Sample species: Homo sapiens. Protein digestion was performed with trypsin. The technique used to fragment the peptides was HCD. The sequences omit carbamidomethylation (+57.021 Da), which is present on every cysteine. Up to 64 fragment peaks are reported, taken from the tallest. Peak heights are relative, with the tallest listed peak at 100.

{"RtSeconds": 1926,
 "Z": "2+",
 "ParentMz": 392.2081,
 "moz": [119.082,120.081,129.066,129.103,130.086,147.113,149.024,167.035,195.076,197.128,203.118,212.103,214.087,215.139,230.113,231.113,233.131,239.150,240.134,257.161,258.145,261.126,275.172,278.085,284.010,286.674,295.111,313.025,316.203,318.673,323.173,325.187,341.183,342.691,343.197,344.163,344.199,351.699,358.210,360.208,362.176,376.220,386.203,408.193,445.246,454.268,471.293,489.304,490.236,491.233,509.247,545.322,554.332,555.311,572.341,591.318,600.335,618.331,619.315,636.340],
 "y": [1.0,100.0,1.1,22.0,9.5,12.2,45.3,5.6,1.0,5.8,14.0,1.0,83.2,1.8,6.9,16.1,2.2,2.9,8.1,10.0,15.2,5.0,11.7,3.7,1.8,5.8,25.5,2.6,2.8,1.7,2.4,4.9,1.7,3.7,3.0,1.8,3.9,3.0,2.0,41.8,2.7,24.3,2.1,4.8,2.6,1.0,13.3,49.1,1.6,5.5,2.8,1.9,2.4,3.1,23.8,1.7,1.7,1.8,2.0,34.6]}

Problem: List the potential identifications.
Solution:
- FM[Oxidation]LTQK (0.99)

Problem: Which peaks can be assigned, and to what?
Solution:
120.081 → imm(F)
129.103 → y1-H2O+
130.086 → y1-NH3+
147.113 → y1+
197.128 → internal LT-H2O
212.103 → internal TQ-H2O
215.139 → internal LT
230.113 → internal TQ
231.113 → b2-CH4SO+
233.131 → internal M[Oxidation]L-CO
257.161 → y2-H2O+
258.145 → y2-NH3+
261.126 → internal M[Oxidation]L
275.172 → y2+
286.674 → y5-CH4SO++
295.111 → b2+
318.673 → y5++
325.187 → internal LTQ-H2O
343.197 → internal LTQ
344.163 → internal M[Oxidation]LT-H2O
344.199 → b3-CH4SO+
358.210 → y3-H2O+
360.208 → prec-CH4SO++
362.176 → internal M[Oxidation]LT
376.220 → y3+
408.193 → b3+
445.246 → b4-CH4SO+
471.293 → y4-H2O+
489.304 → y4+
490.236 → internal M[Oxidation]LTQ
491.233 → b4-H2O+
509.247 → b4+
572.341 → y5-CH4SO+
618.331 → y5-H2O+
619.315 → y5-NH3+
636.340 → y5+

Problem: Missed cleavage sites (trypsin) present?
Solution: No.

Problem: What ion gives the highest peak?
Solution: Peak at m/z 120.081, assigned imm(F): the immonium ion of phenylalanine.

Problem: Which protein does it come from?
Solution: G1/S-specific cyclin-E2 (CCNE2, O96020), residues 173 to 178.

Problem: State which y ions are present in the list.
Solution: y1, y2, y3, y4 and y5.